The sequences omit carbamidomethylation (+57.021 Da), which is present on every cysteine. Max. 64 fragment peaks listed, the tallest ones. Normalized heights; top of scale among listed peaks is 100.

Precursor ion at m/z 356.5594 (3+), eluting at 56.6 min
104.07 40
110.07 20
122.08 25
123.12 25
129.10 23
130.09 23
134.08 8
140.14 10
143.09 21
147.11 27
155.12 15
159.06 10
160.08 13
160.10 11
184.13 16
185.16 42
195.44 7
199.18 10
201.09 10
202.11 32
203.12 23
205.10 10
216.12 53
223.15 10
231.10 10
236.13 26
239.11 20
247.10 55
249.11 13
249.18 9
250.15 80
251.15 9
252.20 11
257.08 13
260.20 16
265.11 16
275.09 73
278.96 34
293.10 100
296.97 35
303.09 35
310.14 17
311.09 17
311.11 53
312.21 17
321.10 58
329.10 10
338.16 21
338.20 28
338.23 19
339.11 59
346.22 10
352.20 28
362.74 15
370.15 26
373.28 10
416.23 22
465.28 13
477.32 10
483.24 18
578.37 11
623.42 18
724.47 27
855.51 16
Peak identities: y1 +K 147.11 | y2 +L 260.20 | y3 +I 373.28 | y5 +HL 623.42 | y5^2 312.21 | y6 +T 724.47 | y6^2 362.74 | y7 +M 855.51 | y1-H2O 129.10 | y1-NH3 130.09 | a2 185.16 | imm. H 110.07
Sequence: LVMTHLILK
Posterior probability: 90%
Modified residues: none
Theoretical neutral mass: 1066.6573 Da
Precursor error: -0.8 ppm
Share of listed intensity explained: 16%
Cleavages seen: 6 of 8
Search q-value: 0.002
Neutral mass: 1066.656 Da

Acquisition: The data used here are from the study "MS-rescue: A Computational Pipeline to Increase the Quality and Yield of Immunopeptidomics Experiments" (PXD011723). Source organism: Homo sapiens. Conditions of this sample: strain: Jurkat; material: cells; health: T-cell acute lymphoblastic leukemia; treatment: lysis with Triton X-100; dose: 0.113% (w/v); detergent concentration: high relative to critical micelle concentration; extract: HLA class I immunoprecipitation (W6/32); fraction: pooled odd fractions. Digestion protocol: none (no protease). Instrument = Orbitrap Fusion Lumos.